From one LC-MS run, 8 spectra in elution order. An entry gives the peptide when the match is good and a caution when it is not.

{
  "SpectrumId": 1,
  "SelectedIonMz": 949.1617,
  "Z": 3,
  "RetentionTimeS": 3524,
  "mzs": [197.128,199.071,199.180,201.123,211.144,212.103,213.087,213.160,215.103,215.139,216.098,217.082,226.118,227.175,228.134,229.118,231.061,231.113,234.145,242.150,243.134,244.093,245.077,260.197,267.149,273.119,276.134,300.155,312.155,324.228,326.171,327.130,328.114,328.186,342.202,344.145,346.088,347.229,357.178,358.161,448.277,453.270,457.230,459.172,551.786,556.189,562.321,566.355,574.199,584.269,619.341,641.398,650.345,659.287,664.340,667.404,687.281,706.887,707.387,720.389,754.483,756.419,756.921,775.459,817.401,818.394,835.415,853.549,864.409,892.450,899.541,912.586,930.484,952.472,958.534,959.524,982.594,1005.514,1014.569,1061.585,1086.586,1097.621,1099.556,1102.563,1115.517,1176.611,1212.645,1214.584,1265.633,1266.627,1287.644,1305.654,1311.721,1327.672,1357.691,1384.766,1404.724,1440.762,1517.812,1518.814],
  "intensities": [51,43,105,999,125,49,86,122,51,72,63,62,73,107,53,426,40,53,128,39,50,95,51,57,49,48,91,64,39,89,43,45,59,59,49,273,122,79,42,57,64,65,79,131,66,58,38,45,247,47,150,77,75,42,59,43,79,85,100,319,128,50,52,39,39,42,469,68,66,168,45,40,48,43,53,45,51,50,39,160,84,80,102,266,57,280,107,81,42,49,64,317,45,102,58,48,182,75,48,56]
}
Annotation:
| m/z | ion |
|---|---|
| 234.145 | y(2) |
| 347.229 | y(3) |
| 448.277 | y(4) |
| 562.321 | y(5) |
| 619.341 | y(6) |
| 720.389 | y(7) |
| 835.415 | y(8) |
| 1061.585 | y(10) |
| 1176.611 | y(11) |
| 1305.654 | y(12) |
| 1404.724 | y(13) |
| 1517.812 | y(14) |
| 229.118 | b(2) |
| 344.145 | b(3) |
| 459.172 | b(4) |
| 574.199 | b(5) |
| 687.281 | b(6) |
| 1115.517 | b(10) |
| 1214.584 | b(11) |
| 1327.672 | b(12) |
| 664.340 | b(12)^2+ |
| 1440.762 | b(13) |
| 892.450 | b(16)^2+ |
| 817.401 | y(8)-H2O |
| 818.394 | y(8)-NH3 |
| 930.484 | y(9)-H2O |
| 1287.644 | y(12)-H2O |
| 556.189 | b(5)-H2O |
| 201.123 | a(2) |
| 659.287 | a(6) |
| 197.128 | int TL-H2O |
| 199.071 | int DT-H2O |
| 199.180 | int LL-CO |
| 213.160 | int VL |
| 215.103 | int DV |
| 215.139 | int TL |
| 216.098 | int NT |
| 217.082 | int DT |
| 227.175 | int LL |
| 231.061 | int DD |
| 245.077 | int ED |
| 273.119 | int TGN |
| 328.186 | int DVL |
| 342.202 | int LVE |
| 346.088 | int DDD |
| 358.161 | int EDI |
| 457.230 | int LVED |
| 1518.814 | y(14) M+1 |
Assignment: DLDDDIKGKDVLLVEDIIDTGNTLSK as its M+1 isotope
Posterior probability: 99%
Modifications: none | Theoretical neutral mass: 2843.4652 Da | From protein: Hypoxanthine phosphoribosyltransferase (hpt, B6ELF0) | Neutral mass: 2844.463 Da (M+1 peak)

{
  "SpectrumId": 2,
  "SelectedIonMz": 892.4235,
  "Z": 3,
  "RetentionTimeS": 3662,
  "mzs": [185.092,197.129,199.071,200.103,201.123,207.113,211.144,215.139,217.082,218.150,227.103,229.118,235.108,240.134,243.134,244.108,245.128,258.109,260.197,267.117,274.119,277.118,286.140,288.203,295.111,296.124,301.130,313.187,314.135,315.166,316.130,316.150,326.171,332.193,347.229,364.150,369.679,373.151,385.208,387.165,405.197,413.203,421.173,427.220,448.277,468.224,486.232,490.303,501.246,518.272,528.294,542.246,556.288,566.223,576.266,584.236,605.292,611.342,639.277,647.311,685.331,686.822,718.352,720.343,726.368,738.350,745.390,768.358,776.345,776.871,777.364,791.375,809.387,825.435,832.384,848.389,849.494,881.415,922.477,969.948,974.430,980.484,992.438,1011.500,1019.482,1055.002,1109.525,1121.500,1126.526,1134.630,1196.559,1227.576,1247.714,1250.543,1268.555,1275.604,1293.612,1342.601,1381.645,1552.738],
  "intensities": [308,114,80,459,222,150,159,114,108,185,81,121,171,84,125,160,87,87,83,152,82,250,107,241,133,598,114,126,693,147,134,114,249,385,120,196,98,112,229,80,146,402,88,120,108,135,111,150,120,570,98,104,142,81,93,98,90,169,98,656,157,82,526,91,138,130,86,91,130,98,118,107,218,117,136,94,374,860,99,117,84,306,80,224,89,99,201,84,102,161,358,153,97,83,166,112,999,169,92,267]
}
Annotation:
| m/z | ion |
|---|---|
| 218.150 | y(2) |
| 332.193 | y(3) |
| 518.272 | y(4) |
| 647.311 | y(5) |
| 718.352 | y(6) |
| 881.415 | y(7) |
| 980.484 | y(8) |
| 1109.525 | y(9) |
| 1196.559 | y(10) |
| 1293.612 | y(11) |
| 200.103 | b(2) |
| 313.187 | b(3) |
| 556.288 | b(5) |
| 685.331 | b(6) |
| 848.389 | b(7) |
| 992.438 | b(9) |
| 1268.555 | b(11) |
| 1381.645 | b(12) |
| 201.123 | y(2)-NH3 |
| 315.166 | y(3)-NH3 |
| 501.246 | y(4)-NH3 |
| 1275.604 | y(11)-H2O |
| 974.430 | b(9)-H2O |
| 1121.500 | b(10)-H2O |
| 1250.543 | b(11)-H2O |
| 528.294 | a(5) |
| 296.124 | int PSE-H2O |
| 314.135 | int PSE |
| 316.150 | int SEV |
| 364.150 | int SFE |
| 373.151 | int GWE |
| 387.165 | int AEW |
| 413.203 | int PSEV |
| 421.173 | int GSFE |
| 427.220 | int EIPS |
| 486.232 | int LGWE |
| 576.266 | int PSEVY |
Assignment: AQLGWEYGSFEIPSEVYAEWNAK as its M+1 isotope
Posterior probability: 99%
Modifications: none | Theoretical neutral mass: 2673.2387 Da | From protein: Transketolase (tktA, B6ERE1) | Neutral mass: 2674.249 Da (M+1 peak)

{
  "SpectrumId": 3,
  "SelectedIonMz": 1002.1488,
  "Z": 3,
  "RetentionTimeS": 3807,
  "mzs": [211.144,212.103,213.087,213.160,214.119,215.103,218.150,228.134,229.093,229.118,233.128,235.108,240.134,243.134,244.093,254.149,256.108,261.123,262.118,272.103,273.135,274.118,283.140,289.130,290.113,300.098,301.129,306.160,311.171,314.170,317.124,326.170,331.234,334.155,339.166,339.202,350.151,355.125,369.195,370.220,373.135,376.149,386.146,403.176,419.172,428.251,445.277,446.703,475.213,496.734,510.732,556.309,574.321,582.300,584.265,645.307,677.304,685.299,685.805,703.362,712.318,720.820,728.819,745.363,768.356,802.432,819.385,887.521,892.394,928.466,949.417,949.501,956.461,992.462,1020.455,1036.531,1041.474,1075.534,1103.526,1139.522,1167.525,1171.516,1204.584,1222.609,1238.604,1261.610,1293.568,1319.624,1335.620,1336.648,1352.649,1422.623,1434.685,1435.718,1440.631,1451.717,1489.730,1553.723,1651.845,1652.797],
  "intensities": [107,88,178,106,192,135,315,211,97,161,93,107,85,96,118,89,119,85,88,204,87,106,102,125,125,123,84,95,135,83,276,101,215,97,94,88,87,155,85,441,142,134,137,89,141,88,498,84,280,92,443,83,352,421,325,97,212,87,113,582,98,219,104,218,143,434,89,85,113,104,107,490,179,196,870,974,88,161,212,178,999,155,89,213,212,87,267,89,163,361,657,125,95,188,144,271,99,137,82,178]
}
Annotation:
| m/z | ion |
|---|---|
| 218.150 | y(2) |
| 331.234 | y(3) |
| 445.277 | y(4) |
| 574.321 | y(5) |
| 703.362 | y(6) |
| 802.432 | y(7) |
| 949.501 | y(8) |
| 1036.531 | y(9) |
| 1238.604 | y(10) |
| 1352.649 | y(11) |
| 1451.717 | y(12) |
| 1651.845 | y(14) |
| 214.119 | b(2) |
| 370.220 | b(3) |
| 582.300 | b(5) |
| 745.363 | b(6) |
| 892.394 | b(7) |
| 446.703 | b(7)^2+ |
| 949.417 | b(8) |
| 475.213 | b(8)^2+ |
| 1020.455 | b(9) |
| 510.732 | b(9)^2+ |
| 1167.525 | b(10) |
| 584.265 | b(10)^2+ |
| 677.304 | b(11)^2+ |
| 1440.631 | b(12) |
| 720.820 | b(12)^2+ |
| 1553.723 | b(13) |
| 1652.797 | b(14) |
| 428.251 | y(4)-NH3 |
| 556.309 | y(5)-H2O |
| 1434.685 | y(12)-NH3 |
| 283.140 | b(5)-NH3^2+ |
| 956.461 | b(9)-CH4SO |
| 1103.526 | b(10)-CH4SO |
| 1422.623 | b(12)-H2O |
| 1489.730 | b(13)-CH4SO |
| 768.356 | b(13)-H2O^2+ |
| 992.462 | a(9) |
| 213.087 | int PD |
| 213.160 | int LV |
| 228.134 | int NL |
| 229.118 | int VE |
| 235.108 | int SF |
| 244.093 | int EN |
| 256.108 | int WS-H2O |
| 262.118 | int W[Oxidation]S-CO |
| 272.103 | int W[Oxidation]S-H2O |
| 274.118 | int WS |
| 289.130 | int NW[Oxidation]-CO |
| 290.113 | int W[Oxidation]S |
| 306.160 | int FW-CO |
| 317.124 | int NW[Oxidation] |
| 334.155 | int FW |
| 355.125 | int EEN-H2O |
| 373.135 | int EEN |
| 376.149 | int PDY |
Assignment: NVRPDYM[Oxidation]GAFWSLVNW[Oxidation]SFVEENLAK
Posterior probability: 70%
Neutral mass: 3003.425 Da

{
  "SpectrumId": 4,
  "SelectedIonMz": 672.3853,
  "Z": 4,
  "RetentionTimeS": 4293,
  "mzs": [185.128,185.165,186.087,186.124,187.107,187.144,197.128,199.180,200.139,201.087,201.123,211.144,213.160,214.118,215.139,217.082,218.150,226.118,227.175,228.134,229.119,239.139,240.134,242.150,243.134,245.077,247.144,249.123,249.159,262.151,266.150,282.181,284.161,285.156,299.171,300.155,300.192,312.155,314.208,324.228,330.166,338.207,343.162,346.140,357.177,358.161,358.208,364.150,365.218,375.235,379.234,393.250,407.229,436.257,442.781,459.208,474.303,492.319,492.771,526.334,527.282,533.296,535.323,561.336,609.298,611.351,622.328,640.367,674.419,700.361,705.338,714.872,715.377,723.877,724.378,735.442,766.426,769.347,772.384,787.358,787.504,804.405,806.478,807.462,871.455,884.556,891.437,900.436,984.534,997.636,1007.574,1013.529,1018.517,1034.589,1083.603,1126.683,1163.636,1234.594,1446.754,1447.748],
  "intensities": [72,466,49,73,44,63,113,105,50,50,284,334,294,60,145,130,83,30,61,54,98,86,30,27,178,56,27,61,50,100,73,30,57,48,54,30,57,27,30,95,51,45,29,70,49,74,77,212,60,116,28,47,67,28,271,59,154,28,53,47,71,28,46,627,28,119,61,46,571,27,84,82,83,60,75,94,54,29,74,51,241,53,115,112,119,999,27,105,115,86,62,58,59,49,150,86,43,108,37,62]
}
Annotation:
| m/z | ion |
|---|---|
| 262.151 | y(2) |
| 375.235 | y(3) |
| 474.303 | y(4) |
| 561.336 | y(5) |
| 674.419 | y(6) |
| 787.504 | y(7) |
| 884.556 | y(8) |
| 442.781 | y(8)^2+ |
| 997.636 | y(9) |
| 1126.683 | y(10) |
| 213.160 | b(2) |
| 314.208 | b(3) |
| 984.534 | b(9) |
| 492.771 | b(9)^2+ |
| 1083.603 | b(10) |
| 1446.754 | b(13) |
| 723.877 | b(13)^2+ |
| 358.208 | y(3)-NH3 |
| 533.296 | b(10)-H2O^2+ |
| 714.872 | b(13)-H2O^2+ |
| 185.165 | a(2) |
| 186.087 | int NA |
| 187.107 | int SV |
| 199.180 | int LI-CO |
| 200.139 | int LN-CO |
| 201.123 | int VT |
| 211.144 | int LP |
| 215.139 | int IE-CO |
| 217.082 | int TD |
| 227.175 | int LI |
| 228.134 | int LN |
| 229.119 | int DI |
| 243.134 | int IE |
| 245.077 | int DE |
| 247.144 | int VF |
| 249.123 | int FT |
| 282.181 | int ISV-H2O |
| 285.156 | int NAV |
| 299.171 | int LNA |
| 300.192 | int ISV |
| 312.155 | int TDI-H2O |
| 324.228 | int LPL |
| 330.166 | int TDI |
| 346.140 | int FTD-H2O |
| 358.161 | int DIE |
| 364.150 | int FTD |
| 459.208 | int TDIE |
| 715.377 | b(13)-H2O^2+ M+1 |
| 724.378 | b(13)^2+ M+1 |
| 1447.748 | b(13) M+1 |
Assignment: LVTDEKLNAVFTDIELPLISVLSR as its M+1 isotope
Posterior probability: 99%
Modifications: none | Theoretical neutral mass: 2684.5000 Da | From protein: DNA polymerase I (polA, B6EPK8) | Neutral mass: 2685.512 Da (M+1 peak)

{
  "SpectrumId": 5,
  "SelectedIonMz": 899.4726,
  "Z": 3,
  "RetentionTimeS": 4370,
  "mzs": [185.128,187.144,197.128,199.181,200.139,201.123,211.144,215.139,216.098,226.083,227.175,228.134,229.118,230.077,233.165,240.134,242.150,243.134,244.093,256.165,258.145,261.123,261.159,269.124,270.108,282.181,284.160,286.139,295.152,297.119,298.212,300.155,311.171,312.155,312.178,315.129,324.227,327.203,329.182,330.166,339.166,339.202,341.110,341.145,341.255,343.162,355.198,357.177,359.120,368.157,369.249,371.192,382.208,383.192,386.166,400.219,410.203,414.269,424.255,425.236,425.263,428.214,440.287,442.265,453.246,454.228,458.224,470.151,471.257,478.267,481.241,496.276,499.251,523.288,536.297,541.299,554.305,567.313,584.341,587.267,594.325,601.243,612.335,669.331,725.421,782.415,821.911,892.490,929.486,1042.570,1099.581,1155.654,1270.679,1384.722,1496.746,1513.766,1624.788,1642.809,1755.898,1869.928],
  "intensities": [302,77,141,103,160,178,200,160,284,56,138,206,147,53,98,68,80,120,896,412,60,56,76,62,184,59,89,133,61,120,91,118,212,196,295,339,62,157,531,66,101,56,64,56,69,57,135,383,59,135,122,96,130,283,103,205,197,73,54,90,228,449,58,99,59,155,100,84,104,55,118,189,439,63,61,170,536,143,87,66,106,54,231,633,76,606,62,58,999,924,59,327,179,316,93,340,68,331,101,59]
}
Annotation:
| m/z | ion |
|---|---|
| 312.178 | y(2) |
| 425.263 | y(3) |
| 554.305 | y(4) |
| 669.331 | y(5) |
| 782.415 | y(6) |
| 929.486 | y(7) |
| 1042.570 | y(8) |
| 1155.654 | y(9) |
| 1270.679 | y(10) |
| 1384.722 | y(11) |
| 1513.766 | y(12) |
| 1642.809 | y(13) |
| 821.911 | y(13)^2+ |
| 1755.898 | y(14) |
| 1869.928 | y(15) |
| 244.093 | b(3) |
| 357.177 | b(4) |
| 428.214 | b(5) |
| 499.251 | b(6) |
| 612.335 | b(7) |
| 725.421 | b(8) |
| 295.152 | y(2)-NH3 |
| 536.297 | y(4)-H2O |
| 1496.746 | y(12)-NH3 |
| 1624.788 | y(13)-H2O |
| 226.083 | b(3)-H2O |
| 339.166 | b(4)-H2O |
| 410.203 | b(5)-H2O |
| 481.241 | b(6)-H2O |
| 594.325 | b(7)-H2O |
| 216.098 | a(3) |
| 329.182 | a(4) |
| 400.219 | a(5) |
| 471.257 | a(6) |
| 584.341 | a(7) |
| 185.128 | int LA |
| 187.144 | int LT-CO |
| 197.128 | int LT-H2O |
| 199.181 | int LL-CO |
| 200.139 | int NL-CO |
| 201.123 | int DL-CO |
| 215.139 | int LT |
| 227.175 | int LL |
| 228.134 | int NL |
| 229.118 | int DL |
| 230.077 | int ND |
| 233.165 | int LF-CO |
| 243.134 | int LE |
| 256.165 | int LAA |
| 261.159 | int LF |
| 286.139 | int GDL |
| 298.212 | int ALL |
| 300.155 | int DLA |
| 341.110 | int END-H2O |
| 343.162 | int NDI |
| 359.120 | int END |
| 369.249 | int LAAL |
| 371.192 | int DLAA |
| 442.265 | int LLTN |
| 458.224 | int TNLE |
Assignment: AGDLAALLTNLEENDILFIDEIHR as its M+1 isotope
Posterior probability: 98%
Modifications: none | Theoretical neutral mass: 2694.3865 Da | From protein: Holliday junction branch migration complex subunit RuvB (ruvB, B6EGJ4) | Neutral mass: 2695.396 Da (M+1 peak)

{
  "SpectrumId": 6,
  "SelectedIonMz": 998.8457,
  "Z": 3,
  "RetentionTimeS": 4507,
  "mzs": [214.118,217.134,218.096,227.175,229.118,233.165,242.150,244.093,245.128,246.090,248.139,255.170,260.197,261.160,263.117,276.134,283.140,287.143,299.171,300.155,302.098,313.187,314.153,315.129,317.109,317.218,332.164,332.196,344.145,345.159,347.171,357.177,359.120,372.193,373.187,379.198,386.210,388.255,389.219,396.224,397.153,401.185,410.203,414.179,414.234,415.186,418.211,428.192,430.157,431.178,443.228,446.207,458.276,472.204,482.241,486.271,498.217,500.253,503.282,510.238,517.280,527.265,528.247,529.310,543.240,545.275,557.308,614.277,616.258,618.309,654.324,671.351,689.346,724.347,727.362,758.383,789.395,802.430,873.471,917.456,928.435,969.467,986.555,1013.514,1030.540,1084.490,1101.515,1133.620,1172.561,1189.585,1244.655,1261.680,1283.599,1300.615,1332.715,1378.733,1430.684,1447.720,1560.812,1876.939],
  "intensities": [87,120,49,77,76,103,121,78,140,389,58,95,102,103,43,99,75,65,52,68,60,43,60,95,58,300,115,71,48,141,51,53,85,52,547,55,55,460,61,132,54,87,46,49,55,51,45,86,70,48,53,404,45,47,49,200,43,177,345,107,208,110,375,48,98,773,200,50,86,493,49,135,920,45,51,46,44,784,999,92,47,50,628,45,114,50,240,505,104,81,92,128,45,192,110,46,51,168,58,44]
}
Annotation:
| m/z | ion |
|---|---|
| 260.197 | y(2) |
| 317.218 | y(3) |
| 388.255 | y(4) |
| 503.282 | y(5) |
| 618.309 | y(6) |
| 689.346 | y(7) |
| 802.430 | y(8) |
| 873.471 | y(9) |
| 986.555 | y(10) |
| 1133.620 | y(11) |
| 1261.680 | y(12) |
| 1332.715 | y(13) |
| 1560.812 | y(15) |
| 1876.939 | y(18) |
| 332.164 | b(3) |
| 446.207 | b(4) |
| 545.275 | b(5) |
| 1244.655 | y(12)-NH3 |
| 314.153 | b(3)-H2O |
| 428.192 | b(4)-H2O |
| 527.265 | b(5)-H2O |
| 528.247 | b(5)-NH3 |
| 418.211 | a(4) |
| 517.280 | a(5) |
| 214.118 | int NV |
| 218.096 | int MN-CO |
| 229.118 | int DL |
| 233.165 | int FL-CO |
| 242.150 | int QL |
| 244.093 | int DAG |
| 246.090 | int MN |
| 248.139 | int FQ-CO |
| 261.160 | int FL |
| 276.134 | int FQ |
| 299.171 | int LAN |
| 300.155 | int LDA |
| 302.098 | int ADD |
| 313.187 | int QLA |
| 315.129 | int DAQ |
| 317.109 | int NSD |
| 332.196 | int FLA |
| 344.145 | int DLD |
| 345.159 | int MNV |
| 347.171 | int AQF |
| 357.177 | int DAGL |
| 359.120 | int DDAG |
| 389.219 | int FQL |
| 431.178 | int SDLD |
Assignment: SLMNVP[Oxidation]FQLANSDLDAQFLALADDAGLK as its M+1 isotope
Posterior probability: 90%
Modifications: oxidation on P6 | Theoretical neutral mass: 2992.4852 Da | From protein: Phosphoserine aminotransferase (serC, B6EHR4) | Neutral mass: 2993.515 Da (M+1 peak)

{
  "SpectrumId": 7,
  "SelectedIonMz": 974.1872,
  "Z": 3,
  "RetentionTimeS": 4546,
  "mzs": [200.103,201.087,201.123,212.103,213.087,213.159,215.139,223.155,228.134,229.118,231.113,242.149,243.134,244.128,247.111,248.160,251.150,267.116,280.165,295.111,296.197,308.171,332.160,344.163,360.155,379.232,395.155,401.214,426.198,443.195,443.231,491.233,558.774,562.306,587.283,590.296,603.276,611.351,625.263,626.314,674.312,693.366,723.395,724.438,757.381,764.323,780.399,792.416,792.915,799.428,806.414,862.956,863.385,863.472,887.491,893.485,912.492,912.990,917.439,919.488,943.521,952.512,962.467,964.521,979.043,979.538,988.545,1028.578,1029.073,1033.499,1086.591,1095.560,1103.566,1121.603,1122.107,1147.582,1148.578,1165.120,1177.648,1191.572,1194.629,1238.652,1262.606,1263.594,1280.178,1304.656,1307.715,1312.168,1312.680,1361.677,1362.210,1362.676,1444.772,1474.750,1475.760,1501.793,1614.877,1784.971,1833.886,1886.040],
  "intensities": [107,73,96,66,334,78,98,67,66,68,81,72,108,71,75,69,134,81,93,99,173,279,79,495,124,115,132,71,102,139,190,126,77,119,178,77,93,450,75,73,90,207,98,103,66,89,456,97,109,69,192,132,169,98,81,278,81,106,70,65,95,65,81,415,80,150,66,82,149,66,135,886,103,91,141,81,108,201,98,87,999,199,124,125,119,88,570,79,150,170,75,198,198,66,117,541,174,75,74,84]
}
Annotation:
| m/z | ion |
|---|---|
| 693.366 | y(6) |
| 780.399 | y(7) |
| 893.485 | y(8) |
| 964.521 | y(9) |
| 1095.560 | y(10) |
| 1194.629 | y(11) |
| 1307.715 | y(12) |
| 1444.772 | y(13) |
| 1501.793 | y(14) |
| 1614.877 | y(15) |
| 1784.971 | y(17) |
| 1886.040 | y(18) |
| 943.521 | y(18)^2+ |
| 979.043 | y(19)^2+ |
| 1028.578 | y(20)^2+ |
| 1121.603 | y(22)^2+ |
| 1165.120 | y(23)^2+ |
| 1238.652 | y(24)^2+ |
| 1312.168 | y(25)^2+ |
| 296.197 | b(3) |
| 443.231 | b(4) |
| 590.296 | b(5) |
| 962.467 | b(9) |
| 1033.499 | b(10) |
| 1191.572 | b(12) |
| 1304.656 | b(13) |
| 1474.750 | b(15) |
| 806.414 | b(16)^2+ |
| 862.956 | b(17)^2+ |
| 912.492 | b(18)^2+ |
| 799.428 | y(15)-NH3^2+ |
| 1280.178 | y(25)-CH4SO^2+ |
| 379.232 | b(4)-CH4SO |
| 562.306 | a(5) |
| 201.123 | int IS |
| 213.159 | int LV |
| 223.155 | int HL-CO |
| 228.134 | int NL |
| 247.111 | int VM[Oxidation] |
| 251.150 | int HL |
| 267.116 | int M[Oxidation]F-CO |
| 295.111 | int M[Oxidation]F |
| 308.171 | int IGH |
| 344.163 | int PVM[Oxidation] |
| 491.233 | int PVM[Oxidation]F |
| 912.990 | b(18)^2+ M+1 |
| 979.538 | y(19)^2+ M+1 |
| 1029.073 | y(20)^2+ M+1 |
| 1122.107 | y(22)^2+ M+1 |
| 1312.680 | y(25)^2+ M+1 |
| 1475.760 | b(15) M+1 |
Assignment: VPVM[Oxidation]FSADVATGLIGHLVMAISGANLYR as its M+2 isotope
Posterior probability: 99%
Modifications: oxidation on M4 | Theoretical neutral mass: 2917.5194 Da | From protein: Protein PmbA (Protein TldE) (pmbA, B6EM96) | Neutral mass: 2919.540 Da (M+2 peak)

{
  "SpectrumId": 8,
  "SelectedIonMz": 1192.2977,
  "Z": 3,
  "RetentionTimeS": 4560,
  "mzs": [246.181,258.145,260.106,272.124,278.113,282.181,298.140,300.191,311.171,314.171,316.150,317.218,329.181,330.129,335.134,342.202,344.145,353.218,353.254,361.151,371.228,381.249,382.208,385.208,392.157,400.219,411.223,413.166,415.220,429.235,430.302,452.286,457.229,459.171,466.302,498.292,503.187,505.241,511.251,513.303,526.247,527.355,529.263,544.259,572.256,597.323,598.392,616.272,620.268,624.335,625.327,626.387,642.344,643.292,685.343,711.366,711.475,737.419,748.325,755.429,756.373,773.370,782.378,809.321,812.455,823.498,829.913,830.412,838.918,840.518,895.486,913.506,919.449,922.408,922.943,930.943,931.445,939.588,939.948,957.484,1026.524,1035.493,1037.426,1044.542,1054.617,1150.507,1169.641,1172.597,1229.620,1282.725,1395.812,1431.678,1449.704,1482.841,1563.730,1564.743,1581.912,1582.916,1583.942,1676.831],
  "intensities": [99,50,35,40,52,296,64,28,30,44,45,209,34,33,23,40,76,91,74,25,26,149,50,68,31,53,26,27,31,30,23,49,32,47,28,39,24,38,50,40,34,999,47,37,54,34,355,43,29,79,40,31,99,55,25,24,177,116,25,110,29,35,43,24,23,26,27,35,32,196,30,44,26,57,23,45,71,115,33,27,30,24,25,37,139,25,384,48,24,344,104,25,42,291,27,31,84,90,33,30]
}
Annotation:
| m/z | ion |
|---|---|
| 246.181 | y(2) |
| 317.218 | y(3) |
| 430.302 | y(4) |
| 527.355 | y(5) |
| 598.392 | y(6) |
| 711.475 | y(7) |
| 840.518 | y(8) |
| 939.588 | y(9) |
| 1054.617 | y(10) |
| 1169.641 | y(11) |
| 1282.725 | y(12) |
| 1395.812 | y(13) |
| 1482.841 | y(14) |
| 1581.912 | y(15) |
| 258.145 | b(2) |
| 329.181 | b(3) |
| 400.219 | b(4) |
| 529.263 | b(5) |
| 642.344 | b(6) |
| 755.429 | b(7) |
| 812.455 | b(8) |
| 913.506 | b(9) |
| 1044.542 | b(10) |
| 1172.597 | b(11) |
| 1229.620 | b(12) |
| 1449.704 | b(14) |
| 782.378 | b(15)^2+ |
| 1676.831 | b(16) |
| 838.918 | b(16)^2+ |
| 939.948 | b(18)^2+ |
| 300.191 | y(3)-NH3 |
| 823.498 | y(8)-NH3 |
| 311.171 | b(3)-H2O |
| 382.208 | b(4)-H2O |
| 511.251 | b(5)-H2O |
| 624.335 | b(6)-H2O |
| 737.419 | b(7)-H2O |
| 895.486 | b(9)-H2O |
| 1026.524 | b(10)-H2O |
| 773.370 | b(15)-H2O^2+ |
| 829.913 | b(16)-H2O^2+ |
| 830.412 | b(16)-NH3^2+ |
| 930.943 | b(18)-H2O^2+ |
| 260.106 | int MQ |
| 272.124 | int AAE |
| 278.113 | int YN |
| 282.181 | int LAP |
| 298.140 | int IDS-H2O |
| 314.171 | int AEL |
| 316.150 | int IDS |
| 330.129 | int DDV |
| 335.134 | int GYN |
| 342.202 | int LLD |
| 344.145 | int LDD |
| 353.218 | int APIA |
| 361.151 | int TMQ |
| 381.249 | int PIAV |
| 385.208 | int AAEL |
| 392.157 | int GGYN |
| 411.223 | int ELAP |
| 415.220 | int DSLV |
| 429.235 | int IDSL |
| 457.229 | int LLDD |
| 459.171 | int DDVE |
| 931.445 | b(18)-H2O^2+ M+1 |
| 1582.916 | y(15) M+1 |
Assignment: EKAAELLGTMQGGYNIDSLVSLLDDVELAPIAVK as its M+2 isotope
Posterior probability: 99%
Modifications: none | Theoretical neutral mass: 3571.8695 Da | From protein: Aconitate hydratase B (acnB, B6EL27) | Neutral mass: 3573.871 Da (M+2 peak)

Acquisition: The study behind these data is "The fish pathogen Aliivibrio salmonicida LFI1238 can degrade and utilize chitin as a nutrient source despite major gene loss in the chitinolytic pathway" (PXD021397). The sample is from Aliivibrio salmonicida LFI1238. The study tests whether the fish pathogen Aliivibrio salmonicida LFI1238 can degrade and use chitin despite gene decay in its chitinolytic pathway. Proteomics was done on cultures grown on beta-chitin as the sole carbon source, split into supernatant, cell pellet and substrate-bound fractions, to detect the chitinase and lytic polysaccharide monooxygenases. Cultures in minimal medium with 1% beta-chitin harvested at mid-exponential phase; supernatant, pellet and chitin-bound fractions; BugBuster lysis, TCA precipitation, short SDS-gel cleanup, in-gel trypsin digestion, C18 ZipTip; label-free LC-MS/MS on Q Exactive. The sample: strain: LFI1238; medium: minimal medium with 1% beta-chitin as sole carbon source; time: mid-exponential phase. Enzymatic digestion was performed using trypsin. Spectra were recorded on Q Exactive using HCD fragmentation.